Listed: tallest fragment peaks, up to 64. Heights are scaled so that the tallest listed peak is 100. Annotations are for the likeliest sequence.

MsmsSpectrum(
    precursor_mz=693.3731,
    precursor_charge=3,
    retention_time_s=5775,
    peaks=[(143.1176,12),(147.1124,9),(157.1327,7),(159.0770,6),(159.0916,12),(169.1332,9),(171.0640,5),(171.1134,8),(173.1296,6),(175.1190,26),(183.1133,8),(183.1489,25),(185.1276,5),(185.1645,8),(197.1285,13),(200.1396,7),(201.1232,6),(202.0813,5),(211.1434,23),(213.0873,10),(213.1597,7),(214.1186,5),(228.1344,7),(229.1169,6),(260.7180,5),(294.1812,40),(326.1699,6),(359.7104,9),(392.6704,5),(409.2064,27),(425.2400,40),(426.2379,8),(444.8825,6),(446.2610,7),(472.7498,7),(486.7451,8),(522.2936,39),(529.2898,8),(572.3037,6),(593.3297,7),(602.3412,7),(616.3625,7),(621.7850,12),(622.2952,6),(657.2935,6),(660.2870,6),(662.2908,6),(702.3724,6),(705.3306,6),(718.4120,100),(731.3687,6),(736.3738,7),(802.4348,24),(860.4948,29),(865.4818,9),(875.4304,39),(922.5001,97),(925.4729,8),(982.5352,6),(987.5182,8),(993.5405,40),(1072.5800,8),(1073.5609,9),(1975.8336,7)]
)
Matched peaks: a2 143.1176; y1 147.1124; LA-CO internal 157.1327; PV-CO internal 169.1332; b2 171.1134; PL-CO internal 183.1489; LA internal 185.1276; VI-CO internal 185.1645; PV internal 197.1285; ID-CO internal 201.1232; PL internal 211.1434; VI internal 213.1597; ID internal 229.1169; y2 294.1812; y6++ 359.7104; y3 409.2064; PVID internal 425.2400; b10++ 486.7451; y4 522.2936; PVIDF internal 572.3037; y11-H2O++ 593.3297; y11++ 602.3412; y6 718.4120; b7 731.3687; y7 865.4818; b9 875.4304; y8 922.5001; y9 993.5405
Putative peptide: GIKSVMDSGPLAGFPVIDFK 0.99
Calculated mass: 2077.0918 Da
Mass error: +2.7 ppm
Matched intensity: 66%
Bond coverage: 12 of 19
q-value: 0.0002
Protein match: Elongation factor G (fusA, A1B023)
Protein positions: 560-579
Taxon: Paracoccus denitrificans
Neutral mass: 2077.097 Da

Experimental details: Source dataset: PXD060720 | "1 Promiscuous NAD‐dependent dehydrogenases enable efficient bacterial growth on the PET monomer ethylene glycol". Source organism: Paracoccus denitrificans SD1. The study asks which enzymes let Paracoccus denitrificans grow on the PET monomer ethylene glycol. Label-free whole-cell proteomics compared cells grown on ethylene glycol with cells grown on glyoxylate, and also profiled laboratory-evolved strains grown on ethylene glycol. Sample details: material: cells. The peptides result from digestion with trypsin. Run on Orbitrap Exploris 480, fragmented with HCD.